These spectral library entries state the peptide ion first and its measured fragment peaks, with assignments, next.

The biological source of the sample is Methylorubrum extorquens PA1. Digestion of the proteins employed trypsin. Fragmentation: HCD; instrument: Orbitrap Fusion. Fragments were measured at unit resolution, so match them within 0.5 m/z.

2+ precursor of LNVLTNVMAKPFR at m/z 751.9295
[
- 136.11:530
- 175.13:478 y1+
- 201.15:389
- 214.04:488
- 228.10:1000 b2+
- 234.28:397
- 251.24:339
- 327.17:728 b3+
- 350.50:405
- 416.29:548
- 419.36:324 y3+
- 442.50:384
- 475.26:364
- 490.48:385
- 530.60:384
- 547.85:390
- 588.78:316 y10++
- 618.41:468 y5+
- 635.16:497
- 639.35:348
- 642.63:333
- 661.38:329
- 685.75:427
- 695.64:477 y12++
- 702.42:428
- 719.70:476
- 729.77:374
- 742.75:358 precursor-H2O++
- 743.40:767
- 745.34:493
- 749.44:617 y6+
- 787.86:306
- 822.48:322
- 848.61:511 y7+
- 928.46:319
- 1001.75:345
- 1055.90:317
- 1063.66:985 y9+
- 1064.88:372
- 1176.62:416 y10+
]
Certainty: 0.99